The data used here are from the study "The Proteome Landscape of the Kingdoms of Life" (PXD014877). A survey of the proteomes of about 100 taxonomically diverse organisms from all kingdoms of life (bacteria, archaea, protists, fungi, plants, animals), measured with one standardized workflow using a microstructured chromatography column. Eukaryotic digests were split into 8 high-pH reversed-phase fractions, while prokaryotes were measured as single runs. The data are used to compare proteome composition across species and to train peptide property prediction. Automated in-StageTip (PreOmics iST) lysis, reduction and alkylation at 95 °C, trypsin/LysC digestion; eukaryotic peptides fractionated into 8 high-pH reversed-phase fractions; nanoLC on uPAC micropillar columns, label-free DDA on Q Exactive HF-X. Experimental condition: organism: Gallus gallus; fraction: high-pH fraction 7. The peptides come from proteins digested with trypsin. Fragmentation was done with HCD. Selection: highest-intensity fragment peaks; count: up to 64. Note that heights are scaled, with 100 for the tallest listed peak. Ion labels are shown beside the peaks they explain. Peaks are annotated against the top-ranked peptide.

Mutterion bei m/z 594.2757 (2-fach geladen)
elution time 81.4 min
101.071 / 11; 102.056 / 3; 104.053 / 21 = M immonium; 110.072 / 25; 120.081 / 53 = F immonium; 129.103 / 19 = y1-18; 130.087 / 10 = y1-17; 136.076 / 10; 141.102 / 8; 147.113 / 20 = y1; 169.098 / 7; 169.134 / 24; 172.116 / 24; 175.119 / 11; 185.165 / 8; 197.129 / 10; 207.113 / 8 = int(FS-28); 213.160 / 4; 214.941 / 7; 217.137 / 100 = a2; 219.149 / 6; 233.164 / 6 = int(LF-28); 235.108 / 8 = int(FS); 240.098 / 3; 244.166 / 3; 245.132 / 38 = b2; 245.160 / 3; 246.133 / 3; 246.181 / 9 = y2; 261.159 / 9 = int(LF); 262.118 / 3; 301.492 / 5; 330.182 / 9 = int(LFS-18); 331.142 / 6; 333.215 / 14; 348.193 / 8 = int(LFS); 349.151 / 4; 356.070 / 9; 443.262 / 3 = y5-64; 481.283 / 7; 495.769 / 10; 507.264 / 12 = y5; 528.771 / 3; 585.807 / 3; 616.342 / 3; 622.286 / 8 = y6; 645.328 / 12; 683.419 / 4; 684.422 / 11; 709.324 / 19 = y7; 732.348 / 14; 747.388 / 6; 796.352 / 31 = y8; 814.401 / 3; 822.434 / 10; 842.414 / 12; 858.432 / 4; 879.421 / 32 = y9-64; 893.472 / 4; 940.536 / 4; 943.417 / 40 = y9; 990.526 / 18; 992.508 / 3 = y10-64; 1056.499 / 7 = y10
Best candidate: MLFSSN(deam)GGM(ox)VK
Match confidence: 99%
Also possible: none
Molecular formula: C50H82N12O17S2 | Monoisotopic mass: 1186.5362 Da | Precursor mass error: +0.5 ppm | Share of listed intensity explained: 58% | Bond coverage: 8 of 10